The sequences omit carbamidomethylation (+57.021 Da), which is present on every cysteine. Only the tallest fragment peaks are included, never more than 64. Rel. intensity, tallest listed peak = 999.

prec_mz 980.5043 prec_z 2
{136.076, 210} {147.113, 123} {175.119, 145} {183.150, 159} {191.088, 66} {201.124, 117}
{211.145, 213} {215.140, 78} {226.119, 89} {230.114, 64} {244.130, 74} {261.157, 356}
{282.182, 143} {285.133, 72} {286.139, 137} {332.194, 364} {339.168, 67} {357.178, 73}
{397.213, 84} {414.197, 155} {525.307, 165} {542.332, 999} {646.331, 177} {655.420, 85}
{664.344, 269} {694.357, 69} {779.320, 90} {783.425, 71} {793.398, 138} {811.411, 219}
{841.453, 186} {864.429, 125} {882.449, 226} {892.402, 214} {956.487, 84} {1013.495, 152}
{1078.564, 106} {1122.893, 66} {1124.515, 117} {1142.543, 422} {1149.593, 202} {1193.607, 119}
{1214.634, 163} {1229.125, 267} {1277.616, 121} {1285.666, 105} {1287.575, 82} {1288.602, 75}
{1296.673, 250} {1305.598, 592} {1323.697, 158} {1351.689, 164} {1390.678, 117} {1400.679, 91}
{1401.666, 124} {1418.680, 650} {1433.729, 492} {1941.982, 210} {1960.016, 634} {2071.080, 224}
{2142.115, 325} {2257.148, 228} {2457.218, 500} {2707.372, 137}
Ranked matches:
  ELNGIHFAMEYLPLANK	99%
Elemental formula: C90H138N22O25S | Calculated mass: 1958.9924 Da | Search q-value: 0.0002 | Protein: Glutamate synthase (NADPH) small chain (gltB2, A0ABY3Z900) | Protein positions: 251-267 | Taxon: Streptomyces rimosus
Peak annotations:
  136.076 immonium Y
  147.113 y1
  183.150 internal-LP-CO
  211.145 internal-LP
  215.140 a2
  244.130 y2-NH3
  261.157 y2
  282.182 internal-PLA
  285.133 internal-HF
  332.194 y3
  339.168 b3-H2O
  357.178 b3
  414.197 b4
  525.307 y5-NH3
  542.332 y5
  646.331 b6-H2O
  655.420 y6
  664.344 b6
  793.398 b7-H2O
  811.411 b7
  882.449 b8
  1013.495 b9
  1078.564 y9
  1124.515 b10-H2O
  1142.543 b10
  1149.593 y10
  1296.673 y11
  1305.598 b11
  1390.678 a12
  1400.679 b12-H2O
  1401.666 b12-NH3
  1418.680 b12
  1433.729 y12
  1960.016 p

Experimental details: The sample originates from Streptomyces rimosus subsp. rimosus. The sample: material: cells. Proteolysis was carried out with trypsin. MS instrument: Q Exactive HF. Peaks come from MaxQuant's processed lists, in which most multiply charged fragments are given as 1+.